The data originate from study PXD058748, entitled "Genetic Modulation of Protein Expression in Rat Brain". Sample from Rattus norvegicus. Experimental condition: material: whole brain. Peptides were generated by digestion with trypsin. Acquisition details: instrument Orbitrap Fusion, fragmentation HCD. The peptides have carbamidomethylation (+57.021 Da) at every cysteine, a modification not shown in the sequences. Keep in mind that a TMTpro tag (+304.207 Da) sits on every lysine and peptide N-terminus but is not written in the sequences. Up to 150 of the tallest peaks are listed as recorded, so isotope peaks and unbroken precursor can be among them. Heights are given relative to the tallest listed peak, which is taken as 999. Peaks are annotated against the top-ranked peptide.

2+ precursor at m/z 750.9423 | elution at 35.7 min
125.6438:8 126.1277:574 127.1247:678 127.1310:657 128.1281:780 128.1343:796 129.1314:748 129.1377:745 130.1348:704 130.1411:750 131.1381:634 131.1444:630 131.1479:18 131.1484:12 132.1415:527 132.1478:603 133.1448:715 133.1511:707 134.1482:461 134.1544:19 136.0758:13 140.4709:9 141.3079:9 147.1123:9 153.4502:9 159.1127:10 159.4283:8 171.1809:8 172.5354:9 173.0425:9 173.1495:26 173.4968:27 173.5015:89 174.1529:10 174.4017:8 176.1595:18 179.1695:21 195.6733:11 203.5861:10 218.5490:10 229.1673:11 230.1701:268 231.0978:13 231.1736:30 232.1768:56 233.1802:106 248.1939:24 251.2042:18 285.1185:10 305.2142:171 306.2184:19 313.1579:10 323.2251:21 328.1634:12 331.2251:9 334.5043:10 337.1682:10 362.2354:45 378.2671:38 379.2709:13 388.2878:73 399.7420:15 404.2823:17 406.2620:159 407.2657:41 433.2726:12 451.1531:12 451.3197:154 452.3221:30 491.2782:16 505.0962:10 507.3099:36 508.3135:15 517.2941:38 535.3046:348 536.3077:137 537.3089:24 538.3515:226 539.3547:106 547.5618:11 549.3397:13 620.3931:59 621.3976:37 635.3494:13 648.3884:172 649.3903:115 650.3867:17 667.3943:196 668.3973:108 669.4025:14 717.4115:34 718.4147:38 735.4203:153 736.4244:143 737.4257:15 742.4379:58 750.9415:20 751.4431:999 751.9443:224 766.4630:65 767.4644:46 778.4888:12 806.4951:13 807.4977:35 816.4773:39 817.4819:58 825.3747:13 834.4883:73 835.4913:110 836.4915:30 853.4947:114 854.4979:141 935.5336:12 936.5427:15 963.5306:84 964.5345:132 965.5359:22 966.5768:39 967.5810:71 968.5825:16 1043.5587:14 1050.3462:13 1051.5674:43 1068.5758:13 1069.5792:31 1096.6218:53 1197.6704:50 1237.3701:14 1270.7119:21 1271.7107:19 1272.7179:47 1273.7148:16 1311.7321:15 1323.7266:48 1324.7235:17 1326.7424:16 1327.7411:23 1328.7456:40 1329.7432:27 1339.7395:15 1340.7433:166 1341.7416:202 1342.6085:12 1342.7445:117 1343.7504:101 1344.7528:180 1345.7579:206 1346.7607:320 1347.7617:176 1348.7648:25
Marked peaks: tag reporter at 126.1277 | tag reporter at 127.1247 | tag reporter at 127.1310 | tag reporter at 128.1281 | tag reporter at 128.1343 | tag reporter at 129.1314 | tag reporter at 129.1377 | tag reporter at 130.1348 | tag reporter at 130.1411 | tag reporter at 131.1381 | tag reporter at 131.1444 | tag reporter at 131.1479 | tag reporter at 131.1484 | tag reporter at 132.1415 | tag reporter at 132.1478 | tag reporter at 133.1448 | tag reporter at 133.1511 | tag reporter at 134.1482 | tag reporter at 134.1544 | cleaved tag at 305.2142 | cleaved tag isotope at 306.2184 | a1 at 378.2671 | a1 isotope at 379.2709 | b1 at 406.2620 | b1 isotope at 407.2657 | y1 at 451.3197 | y1 isotope at 452.3221 | a2 at 507.3099 | a2 isotope at 508.3135 | b2-H2O at 517.2941 | b2 at 535.3046 | b2 isotope at 536.3077 | b2 2nd isotope at 537.3089 | y2 at 538.3515 | y2 isotope at 539.3547 | a3 at 620.3931 | a3 isotope at 621.3976 | b3 at 648.3884 | b3 isotope at 649.3903 | y3 at 667.3943 | y3 isotope at 668.3973 | y3 2nd isotope at 669.4025 | b4-H2O at 717.4115 | b4 at 735.4203 | b4 isotope at 736.4244 | b4 2nd isotope at 737.4257 | prec^2 at 750.9415 | y4 at 766.4630 | y4 isotope at 767.4644 | a5 at 806.4951 | b5-H2O at 816.4773 | b5 at 834.4883 | y5-H2O at 835.4913 | y5-H2O isotope at 836.4915 | y5 at 853.4947 | a6 at 935.5336 | b6 at 963.5306 | y6 at 966.5768
Proposed sequence: TEISVESK [0.99]
Modifications: only the fixed ones | Formula: C53[13C]14H115N11[15N]4O22 | Theoretical neutral mass: 1499.8692 Da | Mass error: +0.6 ppm | Explained intensity: 73% | Cleavages seen: 7 of 7 | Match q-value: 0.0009 | Order taken from the database: none